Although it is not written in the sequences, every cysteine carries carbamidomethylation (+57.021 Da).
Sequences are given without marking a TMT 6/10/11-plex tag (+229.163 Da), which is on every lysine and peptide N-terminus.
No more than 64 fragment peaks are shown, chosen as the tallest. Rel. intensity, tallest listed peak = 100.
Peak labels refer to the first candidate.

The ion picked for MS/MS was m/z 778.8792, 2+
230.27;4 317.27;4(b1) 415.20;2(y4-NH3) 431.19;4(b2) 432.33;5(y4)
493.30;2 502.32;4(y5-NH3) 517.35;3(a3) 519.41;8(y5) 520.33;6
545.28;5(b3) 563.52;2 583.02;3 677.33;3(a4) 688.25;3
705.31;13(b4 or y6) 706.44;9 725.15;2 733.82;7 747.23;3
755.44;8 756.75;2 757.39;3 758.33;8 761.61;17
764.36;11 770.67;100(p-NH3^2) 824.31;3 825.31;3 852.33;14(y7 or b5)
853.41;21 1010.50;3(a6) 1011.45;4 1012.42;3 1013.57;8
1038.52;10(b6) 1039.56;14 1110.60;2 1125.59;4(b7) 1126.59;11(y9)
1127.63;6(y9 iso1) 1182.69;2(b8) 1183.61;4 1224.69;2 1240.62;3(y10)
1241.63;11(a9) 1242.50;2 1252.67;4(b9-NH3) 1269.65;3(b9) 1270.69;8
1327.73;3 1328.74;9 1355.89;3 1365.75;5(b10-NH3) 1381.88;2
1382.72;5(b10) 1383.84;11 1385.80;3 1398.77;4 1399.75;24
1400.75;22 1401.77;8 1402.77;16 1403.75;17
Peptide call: SNNCFWSGSLR [secure, 99%]
PTMs: only the fixed ones; Formula: C64[13C]4H102N19[15N]O20S; Mass error: +2.2 ppm; Matched intensity: 45%; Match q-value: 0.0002; Protein: Trafficking protein particle complex subunit 8 (PAPYR_5739, A0ABQ8UJE2); Taxon: Paratrimastix pyriformis; Neutral mass: 1555.744 Da; Stretches of unproven order: C4-W6

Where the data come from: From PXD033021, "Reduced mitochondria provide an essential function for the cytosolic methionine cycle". Derived from Paratrimastix pyriformis. Sample details: material: cells; tmt channels: differential centrifugation subcellular fractions (LOPIT). The protease used was trypsin. Mass spectrometer Orbitrap Fusion, fragmentation CID. Low-resolution MS/MS; allow 0.5 m/z on fragment masses.